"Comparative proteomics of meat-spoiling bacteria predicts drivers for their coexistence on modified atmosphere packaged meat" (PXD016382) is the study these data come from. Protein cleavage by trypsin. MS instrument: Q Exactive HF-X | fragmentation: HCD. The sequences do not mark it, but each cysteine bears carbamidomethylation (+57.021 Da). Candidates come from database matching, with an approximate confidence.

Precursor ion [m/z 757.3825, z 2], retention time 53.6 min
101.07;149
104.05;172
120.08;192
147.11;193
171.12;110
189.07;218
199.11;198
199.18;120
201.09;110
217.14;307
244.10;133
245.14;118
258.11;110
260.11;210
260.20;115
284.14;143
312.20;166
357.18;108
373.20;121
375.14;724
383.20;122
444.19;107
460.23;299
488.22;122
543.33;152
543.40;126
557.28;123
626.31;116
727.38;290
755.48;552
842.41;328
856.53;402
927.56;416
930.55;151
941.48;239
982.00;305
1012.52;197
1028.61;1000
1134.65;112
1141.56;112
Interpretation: MLQEAVDGLIDN[-17.0265]GR (moderate)
Precursor neutral mass: 1512.750 Da
Ions assigned: 842.41: y8; 217.14: a2; 727.38: y7; 941.48: y9; 1012.52: y10; 104.05: M immonium; 101.07: Q immonium; 557.28: y5; 373.20: b3; 245.14: b2; 626.31: y12-H2O++; 1141.56: y11; 444.19: y4